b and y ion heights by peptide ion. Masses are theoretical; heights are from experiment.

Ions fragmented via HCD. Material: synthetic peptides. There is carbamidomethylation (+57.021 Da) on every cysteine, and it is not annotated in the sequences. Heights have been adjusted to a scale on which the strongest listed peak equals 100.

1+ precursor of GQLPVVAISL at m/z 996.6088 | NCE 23
- 865.51; 28 b9
- 811.53; 6 y8
- 778.48; 100 b8
- 698.44; 33 y7
- 665.40; 54 b7
- 594.36; 35 b6
- 502.32; 6 y5
- 495.29; 10 b5
- 403.26; 1 y4
- 396.22; 1 b4
- 332.22; 1 y3
- 299.17; 4 b3
- 219.13; 1 y2
- 186.09; 1 b2

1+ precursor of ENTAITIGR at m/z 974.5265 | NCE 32
- 845.48; 96 y8
- 529.26; 38 b5
- 446.27; 24 y4
- 416.18; 100 b4
- 345.14; 35 b3
- 232.14; 29 y2
- 175.12; 89 y1

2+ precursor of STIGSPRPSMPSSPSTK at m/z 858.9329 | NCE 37
- 1415.69; 21 y14
- 1285.62; 55 b13
- 1271.64; 17 y12
- 1014.50; 56 b10
- 883.46; 23 b9
- 703.36; 26 y7
- 636.32; 21 y12++
- 519.28; 28 y5
- 432.25; 100 y4
- 335.19; 24 y3
- 248.16; 73 y2
- 189.09; 33 b2
- 147.11; 59 y1

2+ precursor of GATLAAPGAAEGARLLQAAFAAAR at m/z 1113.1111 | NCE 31
- 1740.95; 6 y18
- 1619.89; 6 b18
- 1548.85; 6 b17
- 1315.76; 16 y13
- 1258.74; 6 y12
- 1194.62; 8 b14
- 1084.60; 15 y23++
- 1049.08; 6 y22++
- 1031.60; 21 y10
- 998.56; 9 y21++
- 942.02; 16 y20++
- 919.50; 7 b20++
- 918.52; 11 y9
- 910.46; 10 b11
- 906.50; 17 y19++
- 870.98; 48 y18++
- 805.43; 13 y8
- 793.94; 5 y16++
- 710.38; 9 b9
- 677.37; 18 y7
- 658.38; 100 y13++
- 639.35; 7 b8
- 606.34; 7 y6
- 535.30; 9 y5
- 485.27; 20 b6
- 414.23; 34 b5
- 388.23; 11 y4
- 343.20; 16 b4
- 317.19; 6 y3
- 246.16; 9 y2
- 230.11; 26 b3
- 175.12; 89 y1

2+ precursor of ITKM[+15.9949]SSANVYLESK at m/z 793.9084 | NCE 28
- 1372.68; 8 y12
- 1353.67; 13 b12
- 1244.58; 54 y11
- 1224.63; 6 b11
- 1111.55; 9 b10
- 1097.55; 54 y10
- 1010.52; 23 y9
- 948.48; 11 b9
- 923.48; 16 y8
- 852.45; 8 y7
- 737.37; 61 y13++
- 686.84; 100 y12++
- 639.33; 32 y5
- 612.82; 4 b11++
- 577.30; 5 b5
- 490.27; 14 b4
- 476.27; 18 y4
- 363.19; 22 y3
- 343.23; 17 b3
- 234.14; 39 y2
- 215.14; 6 b2
- 147.11; 7 y1

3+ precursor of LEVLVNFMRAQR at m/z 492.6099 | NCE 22
- 681.87; 21 y11++
- 617.35; 100 y10++
- 567.81; 30 y9++
- 511.27; 15 y8++
- 461.74; 4 y7++
- 455.29; 1 b4
- 374.21; 1 y3
- 342.20; 5 b3
- 243.13; 28 b2
- 175.12; 1 y1